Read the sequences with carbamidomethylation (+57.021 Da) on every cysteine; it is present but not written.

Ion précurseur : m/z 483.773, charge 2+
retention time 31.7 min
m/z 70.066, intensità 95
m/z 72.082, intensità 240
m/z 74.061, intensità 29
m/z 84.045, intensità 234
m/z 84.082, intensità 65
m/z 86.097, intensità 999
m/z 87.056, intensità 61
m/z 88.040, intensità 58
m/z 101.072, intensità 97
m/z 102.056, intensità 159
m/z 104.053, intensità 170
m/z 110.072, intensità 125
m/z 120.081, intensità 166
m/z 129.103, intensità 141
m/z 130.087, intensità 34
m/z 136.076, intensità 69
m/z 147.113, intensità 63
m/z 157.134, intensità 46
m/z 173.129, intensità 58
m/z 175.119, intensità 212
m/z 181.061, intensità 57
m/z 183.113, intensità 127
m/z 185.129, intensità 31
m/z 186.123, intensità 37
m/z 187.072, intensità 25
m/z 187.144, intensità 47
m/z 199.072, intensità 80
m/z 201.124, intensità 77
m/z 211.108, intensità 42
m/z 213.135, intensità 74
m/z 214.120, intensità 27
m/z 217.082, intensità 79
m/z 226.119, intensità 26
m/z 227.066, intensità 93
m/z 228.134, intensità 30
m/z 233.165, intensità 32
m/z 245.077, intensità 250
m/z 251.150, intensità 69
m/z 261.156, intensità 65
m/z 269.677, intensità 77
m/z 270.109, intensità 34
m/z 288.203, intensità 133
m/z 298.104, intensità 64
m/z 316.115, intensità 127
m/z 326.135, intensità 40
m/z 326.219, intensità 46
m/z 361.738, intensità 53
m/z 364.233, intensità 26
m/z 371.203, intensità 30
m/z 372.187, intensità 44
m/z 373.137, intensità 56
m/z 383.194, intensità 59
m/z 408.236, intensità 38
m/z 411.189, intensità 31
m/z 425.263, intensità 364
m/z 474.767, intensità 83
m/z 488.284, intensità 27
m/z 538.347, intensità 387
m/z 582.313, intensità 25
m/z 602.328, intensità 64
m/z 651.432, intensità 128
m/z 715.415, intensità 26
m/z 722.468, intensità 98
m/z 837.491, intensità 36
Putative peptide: EDALLHLR (confidence 99%)
Mods: none
Elemental formula: C42H71N13O13
Intensity explained: 63%
Bond coverage: 7 of 7
Neutral mass: 965.531 Da
Stretches of unproven order: none
Ion assignments: {"84.045": "imm. E-H2O", "86.097": "imm. L/I", "88.040": "imm. D", "102.056": "a1", "110.072": "imm. H", "157.134": "internal AL-CO", "175.119": "y1", "185.129": "internal AL", "187.072": "internal DA", "217.082": "a2", "227.066": "b2-H2O", "245.077": "b2", "251.150": "internal LH", "269.677": "y4++", "288.203": "y2", "298.104": "b3-H2O", "316.115": "b3", "326.219": "y5++", "361.738": "y6++", "364.233": "internal LLH", "408.236": "y3-NH3", "411.189": "b4-H2O", "425.263": "y3", "474.767": "parent-H2O++", "538.347": "y4", "651.432": "y5", "722.468": "y6", "837.491": "y7"}

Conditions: Peptides were generated by digestion with trypsin. Fragmentation was done with HCD.